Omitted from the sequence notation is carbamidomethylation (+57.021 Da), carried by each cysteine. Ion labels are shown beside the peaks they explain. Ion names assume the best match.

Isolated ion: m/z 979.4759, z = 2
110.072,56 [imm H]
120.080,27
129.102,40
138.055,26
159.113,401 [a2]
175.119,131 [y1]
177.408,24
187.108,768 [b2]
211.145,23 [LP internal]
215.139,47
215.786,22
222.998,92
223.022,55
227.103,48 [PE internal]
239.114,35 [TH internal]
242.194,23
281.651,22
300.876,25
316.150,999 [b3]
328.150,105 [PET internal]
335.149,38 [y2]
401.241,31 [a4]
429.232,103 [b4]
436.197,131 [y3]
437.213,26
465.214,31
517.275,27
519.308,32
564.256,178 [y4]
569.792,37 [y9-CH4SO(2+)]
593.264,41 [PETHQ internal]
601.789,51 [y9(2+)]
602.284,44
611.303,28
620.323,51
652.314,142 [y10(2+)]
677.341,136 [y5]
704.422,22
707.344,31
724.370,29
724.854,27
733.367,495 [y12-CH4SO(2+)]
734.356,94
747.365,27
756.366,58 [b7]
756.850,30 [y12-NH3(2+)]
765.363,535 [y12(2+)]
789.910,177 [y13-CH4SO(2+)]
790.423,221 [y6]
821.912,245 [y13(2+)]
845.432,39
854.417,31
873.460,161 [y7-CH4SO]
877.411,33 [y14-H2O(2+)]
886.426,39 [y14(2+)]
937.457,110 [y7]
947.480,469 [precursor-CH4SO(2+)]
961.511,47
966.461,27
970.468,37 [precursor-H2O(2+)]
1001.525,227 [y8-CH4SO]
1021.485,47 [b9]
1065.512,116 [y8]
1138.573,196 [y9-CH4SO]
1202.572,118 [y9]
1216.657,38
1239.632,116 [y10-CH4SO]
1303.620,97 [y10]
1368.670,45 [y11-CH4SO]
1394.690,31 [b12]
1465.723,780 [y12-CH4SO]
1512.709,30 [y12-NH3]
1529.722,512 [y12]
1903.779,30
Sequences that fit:
1. SVELPETHQM[+15.9949]LLQTCR, confident
Modified residues: oxidation on M10
Formula: C81H136N24O28S2
Calculated mass: 1956.9397 Da
Mass error: -1.3 ppm
Intensity explained: 89%
Backbone bonds with an ion: 13 of 15
Protein match: Short-chain specific acyl-CoA dehydrogenase, mitochondrial (ACADS, P16219)
Protein's organism: Homo sapiens
Order not shown by the fragments: S1-V2, P5-E6

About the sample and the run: The sample was sourced from Homo sapiens. Recorded for this sample: material: liver tissue; method: LC-MS/MS, Q Exactive HF. Fragmentation method: HCD.